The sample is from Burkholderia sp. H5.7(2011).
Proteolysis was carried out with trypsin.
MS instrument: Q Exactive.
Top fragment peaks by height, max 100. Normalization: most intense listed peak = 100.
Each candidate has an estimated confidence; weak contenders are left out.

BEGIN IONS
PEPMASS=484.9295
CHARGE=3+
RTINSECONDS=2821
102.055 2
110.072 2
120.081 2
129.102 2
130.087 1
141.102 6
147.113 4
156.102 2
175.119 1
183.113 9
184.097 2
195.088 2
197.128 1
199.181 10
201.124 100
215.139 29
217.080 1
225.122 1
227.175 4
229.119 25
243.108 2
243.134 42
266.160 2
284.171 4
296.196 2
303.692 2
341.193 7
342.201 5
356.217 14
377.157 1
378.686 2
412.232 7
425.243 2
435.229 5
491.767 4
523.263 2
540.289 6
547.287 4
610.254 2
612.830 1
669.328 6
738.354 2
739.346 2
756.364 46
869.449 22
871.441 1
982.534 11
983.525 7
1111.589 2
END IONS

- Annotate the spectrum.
  147.113 -> y1 | 284.171 -> y2 | 341.193 -> y3 | 412.232 -> y4 | 540.289 -> y5 | 669.328 -> y6 | 756.364 -> y7 | 378.686 -> y7++ | 869.449 -> y8 | 435.229 -> y8++ | 982.534 -> y9 | 491.767 -> y9++ | 612.830 -> y11++ | 229.119 -> b2 | 342.201 -> b3 | 129.102 -> y1-H2O | 130.087 -> y1-NH3 | 266.160 -> y2-H2O | 523.263 -> y5-NH3 | 738.354 -> y7-H2O | 739.346 -> y7-NH3 | 547.287 -> y10-H2O++ | 201.124 -> a2 | 195.088 -> int. GH | 199.181 -> int. LL-CO | 215.139 -> int. LE-CO | 217.080 -> int. SE | 225.122 -> int. LE-H2O | 227.175 -> int. LL | 243.134 -> int. LE | 356.217 -> int. LLE | 102.055 -> Imm-E | 110.072 -> Imm-H

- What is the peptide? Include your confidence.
  #1 DLLELLSEQAGHK [firm]